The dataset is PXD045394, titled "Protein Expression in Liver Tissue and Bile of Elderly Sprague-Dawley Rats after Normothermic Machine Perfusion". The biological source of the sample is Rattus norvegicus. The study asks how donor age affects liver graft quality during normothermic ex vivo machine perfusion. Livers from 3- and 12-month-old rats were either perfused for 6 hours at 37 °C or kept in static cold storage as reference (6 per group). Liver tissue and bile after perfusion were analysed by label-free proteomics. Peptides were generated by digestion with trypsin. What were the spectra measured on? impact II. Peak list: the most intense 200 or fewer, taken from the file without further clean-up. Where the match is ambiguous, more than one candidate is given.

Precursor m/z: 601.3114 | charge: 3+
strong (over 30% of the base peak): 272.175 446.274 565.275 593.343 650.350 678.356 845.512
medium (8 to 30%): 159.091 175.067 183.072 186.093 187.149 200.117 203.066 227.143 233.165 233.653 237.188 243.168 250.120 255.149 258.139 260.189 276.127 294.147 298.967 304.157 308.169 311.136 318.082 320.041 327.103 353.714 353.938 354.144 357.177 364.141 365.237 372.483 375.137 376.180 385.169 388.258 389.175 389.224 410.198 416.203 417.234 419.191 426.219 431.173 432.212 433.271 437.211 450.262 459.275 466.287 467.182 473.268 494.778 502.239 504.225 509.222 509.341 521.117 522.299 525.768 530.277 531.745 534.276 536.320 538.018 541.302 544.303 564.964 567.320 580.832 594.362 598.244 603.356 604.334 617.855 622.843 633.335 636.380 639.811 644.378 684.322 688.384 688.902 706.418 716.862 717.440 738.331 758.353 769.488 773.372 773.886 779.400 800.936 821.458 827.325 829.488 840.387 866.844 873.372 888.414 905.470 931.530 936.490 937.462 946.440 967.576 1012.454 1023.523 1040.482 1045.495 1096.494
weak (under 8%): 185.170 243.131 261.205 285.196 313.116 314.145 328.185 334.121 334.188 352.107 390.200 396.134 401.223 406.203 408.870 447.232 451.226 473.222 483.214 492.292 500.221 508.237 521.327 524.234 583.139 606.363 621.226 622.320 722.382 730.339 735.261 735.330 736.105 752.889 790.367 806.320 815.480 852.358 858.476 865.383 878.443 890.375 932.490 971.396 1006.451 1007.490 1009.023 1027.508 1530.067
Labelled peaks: 446.274 y3 +WLK | 593.343 y4 +F | 706.418 y5 +I | 353.714 y5++ | 821.458 y6 +D | 936.490 y7 +D | 1023.523 y8 +S | 565.275 b6 | 678.356 b7 +I | 779.400 b8 +T | 390.200 b8++ | 1096.494 b11 +SDD | 243.168 y2-NH3 | 308.169 int. HGI | 431.173 int. SDDI | 437.211 int. LEHG | 451.226 int. ALEH | 159.091 imm W
ID: GALEHGITSDDIFWLK
Conf.: 90%
Chemical formula: C83H124N20O25
Theoretical neutral mass: 1800.9046 Da
Cleavages seen: 8 of 15
Source protein: Thioredoxin reductase 2, mitochondrial (Txnrd2, Q9Z0J5)
Protein positions: 202-217
Protein's organism: Rattus norvegicus
Measured neutral mass: 1800.912 Da
Order taken from the database: G1-G6, W14-K16